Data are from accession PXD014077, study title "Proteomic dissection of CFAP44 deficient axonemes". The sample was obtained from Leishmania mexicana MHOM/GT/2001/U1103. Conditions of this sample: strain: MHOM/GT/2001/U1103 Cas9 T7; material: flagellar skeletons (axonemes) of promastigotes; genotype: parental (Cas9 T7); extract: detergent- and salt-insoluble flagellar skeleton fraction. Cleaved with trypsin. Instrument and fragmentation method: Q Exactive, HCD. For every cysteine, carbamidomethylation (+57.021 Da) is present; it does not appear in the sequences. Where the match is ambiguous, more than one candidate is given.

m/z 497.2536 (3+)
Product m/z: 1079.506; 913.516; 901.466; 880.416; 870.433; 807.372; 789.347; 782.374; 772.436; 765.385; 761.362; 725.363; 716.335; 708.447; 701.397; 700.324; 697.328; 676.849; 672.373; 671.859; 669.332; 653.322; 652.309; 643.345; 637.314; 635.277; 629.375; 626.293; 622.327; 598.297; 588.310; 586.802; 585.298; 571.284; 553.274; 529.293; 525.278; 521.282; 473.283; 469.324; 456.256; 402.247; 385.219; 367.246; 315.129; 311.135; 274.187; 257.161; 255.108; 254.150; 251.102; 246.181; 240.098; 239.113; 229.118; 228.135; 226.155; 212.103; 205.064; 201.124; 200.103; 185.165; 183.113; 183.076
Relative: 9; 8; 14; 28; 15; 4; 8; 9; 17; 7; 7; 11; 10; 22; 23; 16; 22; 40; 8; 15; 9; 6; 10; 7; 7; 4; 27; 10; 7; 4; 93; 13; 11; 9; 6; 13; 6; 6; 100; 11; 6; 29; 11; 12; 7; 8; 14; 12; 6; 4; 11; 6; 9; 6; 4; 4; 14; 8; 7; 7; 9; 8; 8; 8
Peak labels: 274.187 -> y2 +VR; 402.247 -> y3 +Q; 473.283 -> y4 +A; 588.310 -> y5 +D; 701.397 -> y6 +L; 772.436 -> y7 +A; 901.466 -> y8 +E; 529.293 -> y9++ +R; 586.802 -> y10++ +D; 643.345 -> y11++ +I; 671.859 -> y12++ +G; 205.064 -> b2 +M(+15.99)G; 789.347 -> b7; 257.161 -> y2-NH3; 385.219 -> y3-NH3; 456.256 -> y4-NH3; 571.284 -> y5-NH3; 254.150 -> b3-CH4SO; 525.278 -> b5-CH4SO; 725.363 -> b7-CH4SO; 761.362 -> a7; 200.103 -> AQ internal; 201.124 -> ID-CO internal; 228.135 -> QV internal; 229.118 -> ID internal; 315.129 -> DAQ internal
Interpretation: M(+15.99)GIDREALDAQVR
Estimated probability: 0.99
PTMs: oxidation on M1 | Molecular formula: C60H104N20O22S | Calculated monoisotopic mass: 1488.7355 Da | Matched intensity: 52% | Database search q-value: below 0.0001 | Protein's organism: Leishmania mexicana | Measured neutral mass: 1488.739 Da | Residues the ladder does not order: V12-R13